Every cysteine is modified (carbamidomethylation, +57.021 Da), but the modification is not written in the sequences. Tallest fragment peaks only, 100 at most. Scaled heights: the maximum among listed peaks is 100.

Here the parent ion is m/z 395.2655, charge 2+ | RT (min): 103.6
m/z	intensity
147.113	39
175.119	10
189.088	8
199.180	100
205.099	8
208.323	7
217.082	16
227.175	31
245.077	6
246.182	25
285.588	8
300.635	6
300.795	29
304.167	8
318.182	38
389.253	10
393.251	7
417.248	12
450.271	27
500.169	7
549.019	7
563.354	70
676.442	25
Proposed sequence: LLIGFVK
Conf.: 99%
Modifications: none; Chemical formula: C40H68N8O8; Error: +0.6 ppm; Explained intensity: 77%; Bonds covered: 6 of 6; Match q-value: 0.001; Observed mass: 788.516 Da; Order not shown by the fragments: none
Annotated peaks: y1 (147.113), a2 (199.180), GF internal (205.099), b2 (227.175), y2 (246.182), GFV internal (304.167), IGF internal (318.182), y3 (393.251), IGFV internal (417.248), y4 (450.271), y5 (563.354), y6 (676.442)

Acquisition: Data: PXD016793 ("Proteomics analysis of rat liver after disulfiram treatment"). Organism of origin: Rattus norvegicus. Proteolytic enzyme: trypsin. Recorded with HCD fragmentation (instrument: Q Exactive).